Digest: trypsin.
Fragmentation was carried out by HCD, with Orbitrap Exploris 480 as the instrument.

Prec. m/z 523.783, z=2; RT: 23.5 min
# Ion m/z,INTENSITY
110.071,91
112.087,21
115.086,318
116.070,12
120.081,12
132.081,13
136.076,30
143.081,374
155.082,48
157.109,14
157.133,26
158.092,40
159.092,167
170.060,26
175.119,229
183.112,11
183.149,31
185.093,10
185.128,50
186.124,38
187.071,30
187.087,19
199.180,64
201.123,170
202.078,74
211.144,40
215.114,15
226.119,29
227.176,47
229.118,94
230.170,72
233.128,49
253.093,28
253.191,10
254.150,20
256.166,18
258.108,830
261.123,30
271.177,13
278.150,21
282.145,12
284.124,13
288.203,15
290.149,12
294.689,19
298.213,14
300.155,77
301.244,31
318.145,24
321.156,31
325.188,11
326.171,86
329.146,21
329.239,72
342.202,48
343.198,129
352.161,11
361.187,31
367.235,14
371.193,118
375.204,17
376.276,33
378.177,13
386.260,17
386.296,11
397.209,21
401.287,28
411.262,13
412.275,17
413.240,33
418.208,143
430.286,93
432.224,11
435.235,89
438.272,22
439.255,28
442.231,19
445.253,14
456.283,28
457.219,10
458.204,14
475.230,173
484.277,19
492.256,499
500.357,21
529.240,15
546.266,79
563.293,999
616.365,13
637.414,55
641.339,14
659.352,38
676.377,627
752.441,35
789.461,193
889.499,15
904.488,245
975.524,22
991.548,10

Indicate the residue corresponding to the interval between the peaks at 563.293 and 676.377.
Between the peaks lies a gap of 113.084, matching leucine or isoleucine (L/I), for which the residue mass is 113.084.

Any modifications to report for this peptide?
Negative.

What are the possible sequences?
AADLLAGPYR, 0.99

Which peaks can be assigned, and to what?
  112.087 immonium R-NH3
  115.086 a2
  136.076 immonium Y
  143.081 b2
  155.082 internal GP
  157.109 y1-H2O
  157.133 internal LA-CO
  158.092 y1-NH3
  175.119 y1
  185.128 internal LA
  187.071 internal AD
  199.180 internal LL-CO
  201.123 internal DL-CO
  226.119 internal AGP
  227.176 internal LL
  229.118 internal DL
  233.128 internal PY-CO
  258.108 b3
  261.123 internal PY
  298.213 internal LLA
  300.155 internal ADL
  318.145 internal GPY
  321.156 y2-NH3
  342.202 internal DLL
  343.198 a4
  371.193 b4
  413.240 internal ADLL
  418.208 y3-NH3
  435.235 y3
  456.283 a5
  475.230 y4-NH3
  484.277 b5
  492.256 y4
  546.266 y5-NH3
  563.293 y5
  659.352 y6-NH3
  676.377 y6
  789.461 y7
  904.488 y8
  975.524 y9

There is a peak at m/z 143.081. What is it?
m/z 143.081 represents b2, namely the first 2 residues (AA), charge 1+.

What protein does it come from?
L-glutamate gamma-semialdehyde dehydrogenase (AOB46_02940, A0A0N0ZXJ0, Chryseobacterium indologenes), residues 110 to 119 (not unique: other genes encoding it, 3).